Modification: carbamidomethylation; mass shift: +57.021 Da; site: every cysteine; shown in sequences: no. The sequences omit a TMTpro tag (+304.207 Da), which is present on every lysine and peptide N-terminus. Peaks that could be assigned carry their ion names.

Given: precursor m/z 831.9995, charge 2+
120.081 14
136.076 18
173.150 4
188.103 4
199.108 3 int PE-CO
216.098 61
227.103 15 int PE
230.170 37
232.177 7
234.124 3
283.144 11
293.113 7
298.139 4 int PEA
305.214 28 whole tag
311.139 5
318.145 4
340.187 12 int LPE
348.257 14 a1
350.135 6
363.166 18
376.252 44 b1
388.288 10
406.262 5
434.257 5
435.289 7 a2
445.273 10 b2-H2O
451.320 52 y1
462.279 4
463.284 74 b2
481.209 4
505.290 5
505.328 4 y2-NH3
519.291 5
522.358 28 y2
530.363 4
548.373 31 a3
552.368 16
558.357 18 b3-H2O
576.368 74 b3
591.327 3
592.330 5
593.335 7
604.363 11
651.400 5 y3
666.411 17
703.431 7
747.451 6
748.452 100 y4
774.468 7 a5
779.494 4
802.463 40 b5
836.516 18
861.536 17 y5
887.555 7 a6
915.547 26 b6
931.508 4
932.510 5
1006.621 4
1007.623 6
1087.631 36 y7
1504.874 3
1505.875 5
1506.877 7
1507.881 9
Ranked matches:
1) ASLPELPEAK	0.99
Elemental formula: C63[13C]14H129N13[15N]4O22
Monoisotopic mass: 1661.9849 Da
Explained intensity: 63%
Bond coverage: 8 of 9
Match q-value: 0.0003
From protein: Glutamyl-tRNA(Gln) amidotransferase subunit B, chloroplastic/mitochondrial (GATB, Q9FV81)
Protein positions: 365-374
Measured neutral mass: 1661.984 Da
Residues whose order the peaks leave open: P4-E5

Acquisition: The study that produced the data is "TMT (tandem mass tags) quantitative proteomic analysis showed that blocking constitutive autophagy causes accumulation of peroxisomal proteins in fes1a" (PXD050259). organism=Arabidopsis thaliana. The sample: material: seedlings; medium: MS solid medium. The proteins had been digested by trypsin. Instrument and fragmentation method: Q Exactive HF, HCD.